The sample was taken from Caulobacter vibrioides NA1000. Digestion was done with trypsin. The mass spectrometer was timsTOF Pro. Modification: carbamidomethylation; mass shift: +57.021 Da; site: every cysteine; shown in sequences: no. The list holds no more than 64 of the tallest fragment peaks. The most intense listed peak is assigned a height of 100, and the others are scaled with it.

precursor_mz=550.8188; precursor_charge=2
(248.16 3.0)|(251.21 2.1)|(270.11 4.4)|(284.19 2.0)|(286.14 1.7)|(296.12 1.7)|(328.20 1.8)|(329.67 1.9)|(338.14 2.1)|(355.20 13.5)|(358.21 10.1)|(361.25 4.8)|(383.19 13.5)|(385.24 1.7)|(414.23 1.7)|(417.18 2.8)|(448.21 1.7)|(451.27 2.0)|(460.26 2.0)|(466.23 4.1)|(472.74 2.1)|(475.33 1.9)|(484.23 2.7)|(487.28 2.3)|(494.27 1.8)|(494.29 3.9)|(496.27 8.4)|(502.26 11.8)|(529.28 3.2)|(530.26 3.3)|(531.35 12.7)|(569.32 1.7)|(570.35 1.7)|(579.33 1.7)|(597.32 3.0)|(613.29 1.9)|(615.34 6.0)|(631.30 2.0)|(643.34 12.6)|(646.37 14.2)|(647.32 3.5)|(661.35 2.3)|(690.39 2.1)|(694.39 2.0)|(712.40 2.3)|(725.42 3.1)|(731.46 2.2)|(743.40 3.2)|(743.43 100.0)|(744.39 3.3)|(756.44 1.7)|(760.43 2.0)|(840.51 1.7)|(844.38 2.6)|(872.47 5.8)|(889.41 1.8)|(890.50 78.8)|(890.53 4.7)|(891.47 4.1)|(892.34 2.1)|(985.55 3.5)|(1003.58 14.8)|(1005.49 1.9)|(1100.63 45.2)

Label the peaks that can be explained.
m/z 248.16: y2 +TK
m/z 361.25: y3 +I
m/z 531.35: y5 +GL
m/z 646.37: y6 +D
m/z 743.43: y7 +P
m/z 890.50: y8 +F
m/z 1003.58: y9 +I
m/z 358.21: b3 +PIF
m/z 725.42: y7-H2O
m/z 872.47: y8-H2O
m/z 1100.63: precursor
m/z 270.11: int. PDG
m/z 383.19: int. PDGL
m/z 385.24: int. GLIT
m/z 417.18: int. FPDG
m/z 496.27: int. PDGLI
m/z 597.32: int. PDGLIT

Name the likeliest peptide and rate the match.
PIFPDGLITK (firm, 99%)

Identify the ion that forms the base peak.
The peak at m/z 743.43 belongs to y7, i.e. the last 7 residues (PDGLITK), charge 1+.

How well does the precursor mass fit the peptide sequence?
From the calculated m/z, 550.8211, an error of -4.3 ppm follows.

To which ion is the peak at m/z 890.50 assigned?
Peak m/z 890.50 -> y8: the last 8 residues (FPDGLITK), charge 1+.